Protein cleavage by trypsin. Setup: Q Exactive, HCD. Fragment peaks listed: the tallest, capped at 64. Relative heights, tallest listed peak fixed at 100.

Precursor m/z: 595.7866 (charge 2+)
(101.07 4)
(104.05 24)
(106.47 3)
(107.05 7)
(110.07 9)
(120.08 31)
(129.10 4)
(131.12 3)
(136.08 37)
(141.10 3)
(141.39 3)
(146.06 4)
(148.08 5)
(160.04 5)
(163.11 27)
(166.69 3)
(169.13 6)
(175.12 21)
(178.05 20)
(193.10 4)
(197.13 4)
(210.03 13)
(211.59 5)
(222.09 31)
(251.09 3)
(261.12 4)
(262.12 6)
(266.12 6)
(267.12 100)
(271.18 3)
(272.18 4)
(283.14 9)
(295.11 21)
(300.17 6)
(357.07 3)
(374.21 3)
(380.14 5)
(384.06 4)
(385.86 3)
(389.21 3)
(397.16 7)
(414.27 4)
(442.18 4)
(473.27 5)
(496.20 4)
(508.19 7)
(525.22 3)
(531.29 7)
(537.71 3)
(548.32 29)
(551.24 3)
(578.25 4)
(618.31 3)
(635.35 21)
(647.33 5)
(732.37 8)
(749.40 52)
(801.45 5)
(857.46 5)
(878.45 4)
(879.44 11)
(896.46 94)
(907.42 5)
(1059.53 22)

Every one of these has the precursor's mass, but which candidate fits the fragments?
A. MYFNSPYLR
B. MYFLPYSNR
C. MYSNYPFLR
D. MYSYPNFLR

Option A. Tally of matched b and y ions: 8 for A, 6 for B, 4 for C and 4 for D.

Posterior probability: 99%
Ion assignments: y1 at 175.12, y4 at 548.32, y5 at 635.35, y6 at 749.40, y7 at 896.46, y8 at 1059.53, b2 at 295.11, b3 at 442.18, y2-NH3 at 271.18, y4-NH3 at 531.29, y6-NH3 at 732.37, y7-H2O at 878.45, y7-NH3 at 879.44, a2 at 267.12, internal PY at 261.12, internal FN at 262.12, internal PYL at 374.21, Imm-M at 104.05, Imm-F at 120.08, Imm-Y at 136.08